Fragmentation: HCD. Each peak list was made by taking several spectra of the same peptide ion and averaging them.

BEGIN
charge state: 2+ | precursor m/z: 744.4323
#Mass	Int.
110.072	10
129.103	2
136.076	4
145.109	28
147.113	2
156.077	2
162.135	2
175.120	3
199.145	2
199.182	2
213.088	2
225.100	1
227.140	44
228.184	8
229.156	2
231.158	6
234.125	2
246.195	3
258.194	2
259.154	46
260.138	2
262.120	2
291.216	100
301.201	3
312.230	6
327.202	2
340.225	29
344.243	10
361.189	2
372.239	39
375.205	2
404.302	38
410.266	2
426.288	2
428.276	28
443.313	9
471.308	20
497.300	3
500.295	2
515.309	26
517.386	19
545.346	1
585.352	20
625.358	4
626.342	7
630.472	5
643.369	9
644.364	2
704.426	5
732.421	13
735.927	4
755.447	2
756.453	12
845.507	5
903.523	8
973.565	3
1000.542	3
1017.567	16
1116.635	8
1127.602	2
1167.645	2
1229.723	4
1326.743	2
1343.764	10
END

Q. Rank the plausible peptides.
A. [+144.1021]-NLVNFLQSHK[+144.1021]
ID confidence: 99%
Other possibilities: none

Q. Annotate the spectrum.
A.
291.216  y1
428.276  y2
515.309  y3
643.369  y4
756.453  y5
903.523  y6
1017.567  y7
1116.635  y8
1229.723  y9
259.154  b1
372.239  b2
471.308  b3
585.352  b4
732.421  b5
845.507  b6
973.565  b7
410.266  y2-18
497.300  y3-18
625.358  y4-18
626.342  y4-17
1000.542  y7-17
231.158  a1
344.243  a2
443.313  a3
704.426  a5
735.927  p-17^2
225.100  internal SH
234.125  internal NF-28
262.120  internal NF
327.202  internal LVN
361.189  internal VNF
375.205  internal NFL
110.072  imm. H
145.109  tag ion
644.364  y4 13C

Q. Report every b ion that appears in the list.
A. b1, b2, b3, b4, b5, b6 and b7.

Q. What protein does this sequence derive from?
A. Merozoite surface protein 9 (MSP9, Q8I5D2), residues 116 to 125.